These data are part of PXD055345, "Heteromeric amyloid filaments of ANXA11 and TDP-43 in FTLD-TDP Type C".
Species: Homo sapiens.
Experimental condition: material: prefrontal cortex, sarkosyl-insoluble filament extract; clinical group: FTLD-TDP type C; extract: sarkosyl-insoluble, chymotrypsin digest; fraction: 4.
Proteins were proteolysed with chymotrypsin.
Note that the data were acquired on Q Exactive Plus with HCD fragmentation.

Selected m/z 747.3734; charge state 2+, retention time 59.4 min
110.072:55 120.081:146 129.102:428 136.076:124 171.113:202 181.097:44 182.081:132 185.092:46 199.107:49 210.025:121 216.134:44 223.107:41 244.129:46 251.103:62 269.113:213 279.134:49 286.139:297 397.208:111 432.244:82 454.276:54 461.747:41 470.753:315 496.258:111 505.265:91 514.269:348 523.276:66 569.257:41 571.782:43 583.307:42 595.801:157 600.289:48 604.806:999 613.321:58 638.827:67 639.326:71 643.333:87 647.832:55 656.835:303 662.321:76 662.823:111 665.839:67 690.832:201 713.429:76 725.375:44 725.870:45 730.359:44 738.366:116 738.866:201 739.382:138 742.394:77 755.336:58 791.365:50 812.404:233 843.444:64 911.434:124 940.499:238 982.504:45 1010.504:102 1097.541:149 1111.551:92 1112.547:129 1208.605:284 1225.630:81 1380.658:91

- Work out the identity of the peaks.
  136.076 imm(Y); 171.113 b2; 181.097 internal PT-18; 182.081 y1; 199.107 internal PT; 216.134 internal KS; 244.129 internal DK; 251.103 y2-18; 269.113 y2; 286.139 b3; 397.208 y3; 454.276 internal PTVR; 569.257 y5; 583.307 b6; 595.801 y10-18(2+); 604.806 y10(2+); 613.321 b11(2+); 647.832 b12-18(2+); 656.835 b12(2+); 662.321 y11(2+); 662.823 y11(2+) iso1; 690.832 y12(2+); 738.366 parent-18(2+); 738.866 parent-17(2+); 755.336 y6; 911.434 y7; 982.504 b9; 1010.504 y8; 1097.541 b10; 1111.551 y9; 1208.605 y10; 1225.630 b11; 1380.658 y12

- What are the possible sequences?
  IGDPTVRWGDKSY - confident

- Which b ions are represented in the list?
  b2, b3, b6, b9, b10, b11 and b12.

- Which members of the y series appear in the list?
  y1, y2, y3, y5, y6, y7, y8, y9, y10, y11 and y12.

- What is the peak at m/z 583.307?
  Peak at m/z 583.307, assigned b6: the first 6 residues (IGDPTV), charge 1+.

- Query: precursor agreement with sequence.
  Calculated m/z 747.3728 implies an error of +0.8 ppm.